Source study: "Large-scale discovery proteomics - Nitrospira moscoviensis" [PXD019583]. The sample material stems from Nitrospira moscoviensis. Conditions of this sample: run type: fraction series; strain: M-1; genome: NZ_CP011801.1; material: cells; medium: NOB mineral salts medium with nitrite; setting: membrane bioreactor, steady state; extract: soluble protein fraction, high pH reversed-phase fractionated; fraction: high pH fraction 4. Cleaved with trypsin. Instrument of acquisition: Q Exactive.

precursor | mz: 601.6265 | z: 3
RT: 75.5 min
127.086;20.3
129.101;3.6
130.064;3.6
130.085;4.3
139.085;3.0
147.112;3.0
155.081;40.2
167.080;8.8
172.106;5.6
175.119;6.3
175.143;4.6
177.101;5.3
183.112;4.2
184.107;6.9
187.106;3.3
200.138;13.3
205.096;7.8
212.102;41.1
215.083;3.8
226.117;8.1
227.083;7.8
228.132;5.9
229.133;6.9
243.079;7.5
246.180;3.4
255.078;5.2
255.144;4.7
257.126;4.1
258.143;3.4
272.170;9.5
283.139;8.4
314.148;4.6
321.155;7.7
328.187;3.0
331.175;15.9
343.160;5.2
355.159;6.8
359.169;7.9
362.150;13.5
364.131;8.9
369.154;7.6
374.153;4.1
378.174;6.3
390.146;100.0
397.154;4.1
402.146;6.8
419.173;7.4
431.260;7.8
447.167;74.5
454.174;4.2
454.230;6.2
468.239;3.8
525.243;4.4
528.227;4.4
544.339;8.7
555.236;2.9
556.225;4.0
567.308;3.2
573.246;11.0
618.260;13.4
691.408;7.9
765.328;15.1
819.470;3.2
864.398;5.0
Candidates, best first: {"VGTVDLPQEVFGC(+57.02)EPR": "90%"}
Modified residues: carbamidomethylation on C13
Chemical formula: C78H123N21O26S
Bonds covered: 6 of 15
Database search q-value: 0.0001
Protein's organism: Nitrospira moscoviensis
Precursor neutral mass: 1801.858 Da
Order not shown by the fragments: V1-T3, V4-E9, G12-E14
Ions assigned:
  129.101 a2+
  139.085 b2-H2O+
  175.119 y1+
  255.144 y2-NH3+
  258.143 b3+
  272.170 y2+
  454.230 b5-H2O+
  567.308 b6-H2O+
  618.260 y5+
  765.328 y6+
  864.398 y7+